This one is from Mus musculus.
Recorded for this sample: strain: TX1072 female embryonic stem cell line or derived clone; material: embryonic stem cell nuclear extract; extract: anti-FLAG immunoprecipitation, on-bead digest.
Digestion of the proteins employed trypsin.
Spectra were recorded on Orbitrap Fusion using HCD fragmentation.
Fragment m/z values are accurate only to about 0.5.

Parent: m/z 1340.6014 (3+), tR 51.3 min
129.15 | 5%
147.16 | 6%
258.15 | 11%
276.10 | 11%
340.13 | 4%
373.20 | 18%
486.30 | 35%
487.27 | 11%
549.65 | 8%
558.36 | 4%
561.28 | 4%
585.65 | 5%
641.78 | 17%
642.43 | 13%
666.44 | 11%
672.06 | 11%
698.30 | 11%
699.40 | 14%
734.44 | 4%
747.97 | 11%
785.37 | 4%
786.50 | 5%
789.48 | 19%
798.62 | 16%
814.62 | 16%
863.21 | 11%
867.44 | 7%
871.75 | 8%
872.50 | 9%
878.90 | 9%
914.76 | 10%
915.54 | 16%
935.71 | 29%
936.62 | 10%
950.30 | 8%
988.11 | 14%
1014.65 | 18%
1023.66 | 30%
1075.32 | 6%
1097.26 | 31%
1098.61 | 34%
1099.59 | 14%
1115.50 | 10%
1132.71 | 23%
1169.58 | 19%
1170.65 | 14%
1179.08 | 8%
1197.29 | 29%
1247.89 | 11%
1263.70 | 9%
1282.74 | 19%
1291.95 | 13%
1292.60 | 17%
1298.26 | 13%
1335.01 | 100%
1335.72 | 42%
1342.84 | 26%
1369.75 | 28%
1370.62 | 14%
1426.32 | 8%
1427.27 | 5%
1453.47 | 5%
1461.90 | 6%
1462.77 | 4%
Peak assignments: 147.16 -> y1, 276.10 -> y2, 486.30 -> y4, 1098.61 -> y9, 1169.58 -> y10, 1282.74 -> y11, 641.78 -> y11++, 699.40 -> y12++, 814.62 -> y14++, 878.90 -> y15++, 914.76 -> y16++, 988.11 -> y17++, 1263.70 -> y22++, 1453.47 -> y25++, 258.15 -> b2, 373.20 -> b3, 561.28 -> b5, 698.30 -> b6, 785.37 -> b7, 872.50 -> b8, 1115.50 -> b10, 558.36 -> b10++, 666.44 -> b12++, 747.97 -> b13++, 871.75 -> b15++, 915.54 -> b16++, 1023.66 -> b18++, 1097.26 -> b19++, 1132.71 -> b20++, 1197.29 -> b21++, 1247.89 -> b22++, 1369.75 -> b24++, 1426.32 -> b25++, 1461.90 -> b26++, 1179.08 -> b31+++, 1291.95 -> b34+++, 1014.65 -> b18-H2O++, 798.62 -> b14++ or b21+++, 1335.01 -> precursor-H2O+++, 487.27 -> y4 isotope, 1099.59 -> y9 isotope, 1170.65 -> y10 isotope
Suggested sequence: RTDSTHSSNESEYTFSSEFAETEDIAPRTEEPIEK
Posterior probability: 0.99
Other possibilities: -
Calculated mass: 4018.7828 Da; Precursor mass error: -0.1 ppm; Intensity explained: 72%; Bond coverage: 23 of 34; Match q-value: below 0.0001; From protein: Unconventional myosin-Va (Myo5a, Q99104); Residues: 1112-1146; Organism: Mus musculus